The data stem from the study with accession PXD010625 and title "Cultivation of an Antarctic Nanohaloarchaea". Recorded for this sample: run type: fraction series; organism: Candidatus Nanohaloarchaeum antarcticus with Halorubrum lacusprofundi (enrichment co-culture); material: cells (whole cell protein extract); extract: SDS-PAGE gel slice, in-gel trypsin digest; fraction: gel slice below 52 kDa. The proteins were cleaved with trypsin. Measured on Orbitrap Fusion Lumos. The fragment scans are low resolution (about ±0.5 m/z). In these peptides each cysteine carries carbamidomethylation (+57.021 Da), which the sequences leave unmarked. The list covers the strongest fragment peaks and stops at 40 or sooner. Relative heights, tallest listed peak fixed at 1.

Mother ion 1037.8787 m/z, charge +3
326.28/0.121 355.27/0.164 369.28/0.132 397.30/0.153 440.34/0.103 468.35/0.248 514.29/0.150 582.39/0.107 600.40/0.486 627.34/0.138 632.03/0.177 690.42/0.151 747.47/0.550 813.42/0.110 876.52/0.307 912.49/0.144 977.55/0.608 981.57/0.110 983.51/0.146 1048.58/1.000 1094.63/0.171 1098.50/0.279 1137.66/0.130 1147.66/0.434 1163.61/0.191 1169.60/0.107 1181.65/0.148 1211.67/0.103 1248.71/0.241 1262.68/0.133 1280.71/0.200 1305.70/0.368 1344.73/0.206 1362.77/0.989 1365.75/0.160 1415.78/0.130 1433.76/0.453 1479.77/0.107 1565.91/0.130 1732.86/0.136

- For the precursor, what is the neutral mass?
  3110.614 Da, from (m/z − 1.00728) × 3.

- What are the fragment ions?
  600.40 -> y5; 747.47 -> y6; 876.52 -> y7; 977.55 -> y8; 1048.58 -> y9; 1147.66 -> y10; 1248.71 -> y11; 1305.70 -> y12; 1362.77 -> y13; 1433.76 -> y14; 1732.86 -> y17; 326.28 -> b3; 397.30 -> b4; 468.35 -> b5; 981.57 -> b10; 1094.63 -> b11; 1181.65 -> b12; 1280.71 -> b13; 690.42 -> b14^2+; 1565.91 -> b16; 983.51 -> b21^2+; 582.39 -> y5-H2O; 1344.73 -> y13-H2O; 1415.78 -> y14-H2O; 1163.61 -> b12-H2O; 1262.68 -> b13-H2O; 369.28 -> a4; 440.34 -> a5

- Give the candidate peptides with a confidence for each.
  LVLAAPEDGDISVVADLAGGTVATEFPNITR - high, 99%

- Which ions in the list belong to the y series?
  y5, y6, y7, y8, y9, y10, y11, y12, y13, y14 and y17.

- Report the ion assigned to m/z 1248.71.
  You are looking at y11 at m/z 1248.71, which corresponds to the last 11 residues (TVATEFPNITR), charge 1+.

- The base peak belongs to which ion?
  m/z 1048.58 is due to y9, that is, the last 9 residues (ATEFPNITR), charge 1+.